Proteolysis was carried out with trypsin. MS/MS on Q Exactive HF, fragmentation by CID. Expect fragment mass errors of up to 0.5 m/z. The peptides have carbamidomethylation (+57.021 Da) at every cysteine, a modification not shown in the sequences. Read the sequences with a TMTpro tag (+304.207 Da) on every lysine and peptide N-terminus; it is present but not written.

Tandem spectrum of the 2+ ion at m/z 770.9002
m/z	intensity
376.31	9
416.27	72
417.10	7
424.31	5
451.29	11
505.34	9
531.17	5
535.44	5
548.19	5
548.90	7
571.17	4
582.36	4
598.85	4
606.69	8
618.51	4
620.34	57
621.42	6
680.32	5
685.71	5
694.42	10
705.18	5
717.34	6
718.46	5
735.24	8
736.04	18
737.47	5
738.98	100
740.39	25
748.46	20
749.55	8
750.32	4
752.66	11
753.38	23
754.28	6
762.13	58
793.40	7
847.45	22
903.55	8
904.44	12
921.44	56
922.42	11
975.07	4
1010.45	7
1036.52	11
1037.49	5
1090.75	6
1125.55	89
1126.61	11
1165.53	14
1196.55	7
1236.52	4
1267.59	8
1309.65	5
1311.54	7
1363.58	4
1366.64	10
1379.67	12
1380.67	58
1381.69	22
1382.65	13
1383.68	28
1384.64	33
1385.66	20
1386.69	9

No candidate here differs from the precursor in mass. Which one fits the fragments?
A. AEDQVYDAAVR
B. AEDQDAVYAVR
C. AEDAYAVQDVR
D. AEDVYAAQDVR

A: AEDQVYDAAVR. The number of matched b and y ions is 17 for A, 11 for B, 8 for C and 8 for D.

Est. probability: 99%
Ion assignments: 376.31 (b1+) | 416.27 (y4+) | 417.10 (y4+ 13C) | 505.34 (b2+) | 531.17 (y5+) | 620.34 (b3+) | 621.42 (b3+ 13C) | 694.42 (y6+) | 748.46 (b4+) | 749.55 (b4+ 13C) | 762.13 (precursor-H2O++) | 793.40 (y7+) | 847.45 (b5+) | 903.55 (y8-H2O+) | 904.44 (y8-NH3+) | 921.44 (y8+) | 922.42 (y8+ 13C) | 1010.45 (b6+) | 1036.52 (y9+) | 1037.49 (y9+ 13C) | 1125.55 (b7+) | 1126.61 (b7+ 13C) | 1165.53 (y10+) | 1196.55 (b8+) | 1267.59 (b9+) | 1366.64 (b10+)